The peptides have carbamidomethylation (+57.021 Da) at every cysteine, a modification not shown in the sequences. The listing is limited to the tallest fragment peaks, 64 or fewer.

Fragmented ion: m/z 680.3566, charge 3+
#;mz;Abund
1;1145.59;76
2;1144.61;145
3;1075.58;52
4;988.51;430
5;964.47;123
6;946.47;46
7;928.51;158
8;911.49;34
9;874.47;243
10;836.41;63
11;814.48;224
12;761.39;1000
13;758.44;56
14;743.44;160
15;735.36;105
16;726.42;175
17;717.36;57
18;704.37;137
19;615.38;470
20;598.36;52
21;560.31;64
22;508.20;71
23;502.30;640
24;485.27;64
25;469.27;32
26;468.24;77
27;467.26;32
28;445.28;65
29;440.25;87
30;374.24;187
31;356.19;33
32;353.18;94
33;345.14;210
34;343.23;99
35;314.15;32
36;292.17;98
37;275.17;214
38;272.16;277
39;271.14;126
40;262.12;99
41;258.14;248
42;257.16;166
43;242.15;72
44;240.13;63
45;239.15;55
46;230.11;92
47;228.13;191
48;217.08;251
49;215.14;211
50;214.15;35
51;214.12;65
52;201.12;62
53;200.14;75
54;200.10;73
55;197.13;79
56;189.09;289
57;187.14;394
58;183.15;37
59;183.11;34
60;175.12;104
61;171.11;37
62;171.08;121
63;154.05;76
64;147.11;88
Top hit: SEQYKVTQFNAQIGAVQK, probability 99%
PTMs: none
Molecular formula: C90H143N25O29
Precursor mass error: -0.2 ppm
Share of listed intensity explained: 55%
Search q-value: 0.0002
Precursor neutral mass: 2038.048 Da
Order taken from the database: S1-E2, K5-V6
Fragment matches:
y1: 147.11
y2: 275.17
y3: 374.24
y4: 445.28
y5: 502.30
y6: 615.38
y7: 743.44
y8: 814.48
y9: 928.51
y10: 1075.58
b2: 217.08
b3: 345.14
b4: 508.20
b6: 735.36
b7: 836.41
b8: 964.47
y2-H2O: 257.16
y2-NH3: 258.14
y5-NH3: 485.27
y6-NH3: 598.36
y7-NH3: 726.42
y9-NH3: 911.49
b6-H2O: 717.36
b8-H2O: 946.47
a2: 189.09
int IG: 171.11
int VT-H2O: 183.11
int AQ: 200.10
int VQ-CO: 200.14
int VT: 201.12
int QI-CO: 214.15
int VQ: 228.13
int TQ: 230.11
int QI: 242.15
int FN: 262.12
int YK: 292.17
int NAQ: 314.15
int GAVQ: 356.19

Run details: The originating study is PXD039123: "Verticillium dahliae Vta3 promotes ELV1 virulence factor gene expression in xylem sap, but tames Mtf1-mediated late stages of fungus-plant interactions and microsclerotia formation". Taxon: Verticillium dahliae JR2. Sample details: strain: JR2; material: mycelium; medium: potato dextrose medium; time: 5 days growth; extract: GFP-Trap pull-down eluate. Protease for the digest: trypsin. Data were collected on Q Exactive HF. The peak lists were processed by MaxQuant, which moves fragments of known charge to their 1+ m/z.